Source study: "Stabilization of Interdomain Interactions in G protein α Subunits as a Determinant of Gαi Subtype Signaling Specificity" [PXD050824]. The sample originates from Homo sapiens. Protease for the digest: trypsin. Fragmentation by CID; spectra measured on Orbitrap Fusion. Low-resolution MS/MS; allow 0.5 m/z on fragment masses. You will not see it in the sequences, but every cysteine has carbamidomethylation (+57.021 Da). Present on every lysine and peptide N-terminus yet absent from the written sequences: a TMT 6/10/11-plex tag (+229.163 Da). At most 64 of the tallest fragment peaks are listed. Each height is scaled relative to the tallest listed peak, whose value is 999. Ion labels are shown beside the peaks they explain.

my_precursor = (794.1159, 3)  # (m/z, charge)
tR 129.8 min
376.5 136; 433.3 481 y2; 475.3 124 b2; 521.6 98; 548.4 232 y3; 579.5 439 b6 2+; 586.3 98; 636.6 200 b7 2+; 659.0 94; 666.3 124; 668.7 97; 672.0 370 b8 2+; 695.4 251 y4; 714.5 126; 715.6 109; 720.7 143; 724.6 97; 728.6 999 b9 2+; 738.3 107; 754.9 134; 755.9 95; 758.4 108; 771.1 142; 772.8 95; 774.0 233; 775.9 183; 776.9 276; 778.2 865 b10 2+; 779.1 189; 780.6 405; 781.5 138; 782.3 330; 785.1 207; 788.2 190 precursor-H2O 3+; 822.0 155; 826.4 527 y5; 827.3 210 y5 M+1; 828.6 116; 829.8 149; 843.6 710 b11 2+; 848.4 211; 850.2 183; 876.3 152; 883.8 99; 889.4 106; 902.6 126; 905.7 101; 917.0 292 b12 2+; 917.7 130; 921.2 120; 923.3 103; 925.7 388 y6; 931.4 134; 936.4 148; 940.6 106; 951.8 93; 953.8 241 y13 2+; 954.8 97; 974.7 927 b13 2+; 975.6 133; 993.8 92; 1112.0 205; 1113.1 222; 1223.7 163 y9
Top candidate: NMPIKDNALVMFN[+0.9840]GK
Estimated confidence: 99%
Mods: deamidation on N13
Mass error: -0.2 ppm
Bonds covered: 9 of 14
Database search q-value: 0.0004
Source protein: Ligand-dependent nuclear receptor-interacting factor 1 (LRIF1, Q5T3J3)
Species: Homo sapiens
Observed mass: 2379.326 Da